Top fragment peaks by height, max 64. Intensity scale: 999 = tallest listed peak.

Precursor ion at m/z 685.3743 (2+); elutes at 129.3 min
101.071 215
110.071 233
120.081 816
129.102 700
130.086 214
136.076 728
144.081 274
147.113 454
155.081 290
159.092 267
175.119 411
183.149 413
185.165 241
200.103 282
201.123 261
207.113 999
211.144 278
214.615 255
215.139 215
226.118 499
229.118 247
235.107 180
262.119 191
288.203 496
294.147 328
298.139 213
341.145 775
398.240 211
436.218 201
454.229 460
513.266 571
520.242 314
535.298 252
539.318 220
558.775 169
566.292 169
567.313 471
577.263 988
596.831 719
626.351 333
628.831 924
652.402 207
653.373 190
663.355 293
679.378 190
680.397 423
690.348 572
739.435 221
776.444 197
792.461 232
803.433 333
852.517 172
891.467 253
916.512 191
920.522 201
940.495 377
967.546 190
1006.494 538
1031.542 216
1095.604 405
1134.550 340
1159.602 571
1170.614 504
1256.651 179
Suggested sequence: LPGADLLLGPEM(+15.99)K, probability 99%
Modified residues: oxidation on M12
Monoisotopic mass: 1368.7323 Da
Error: +1.3 ppm
Share of listed intensity explained: 54%
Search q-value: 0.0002
Observed mass: 1368.734 Da
Ions assigned: 129.102 (y1-18), 130.086 (y1-17), 147.113 (y1), 183.149 (a2), 211.144 (b2), 226.118 (internal-PGA), 294.147 (y2), 341.145 (internal-PGAD), 436.218 (b5-18), 454.229 (b5), 513.266 (y5-64), 520.242 (y4), 539.318 (a6), 567.313 (b6), 577.263 (y5), 596.831 (y12-64^2), 626.351 (y6-64), 628.831 (y12^2), 652.402 (a7), 653.373 (precursor-64^2), 680.397 (b7), 690.348 (y6), 739.435 (y7-64), 803.433 (y7), 852.517 (y8-64), 916.512 (y8), 967.546 (y9-64), 1031.542 (y9), 1095.604 (y11-64), 1159.602 (y11), 1256.651 (y12)

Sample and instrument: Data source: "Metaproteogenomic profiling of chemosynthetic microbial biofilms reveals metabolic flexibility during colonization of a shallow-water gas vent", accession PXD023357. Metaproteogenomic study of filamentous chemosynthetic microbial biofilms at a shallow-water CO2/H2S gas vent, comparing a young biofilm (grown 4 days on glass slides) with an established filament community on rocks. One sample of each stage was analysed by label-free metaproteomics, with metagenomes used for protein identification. Experimental condition: organism: microbial mat metagenome (Epsilon- and Gammaproteobacteria); material: filamentous microbial biofilm; setting: shallow-water marine gas vent, about 3 m depth; extract: total protein, Laemmli buffer and urea, in-gel trypsin digest; method: label-free nanoLC-MS/MS, C18, Q Exactive HF, data-dependent acquisition. The proteins were cleaved with trypsin.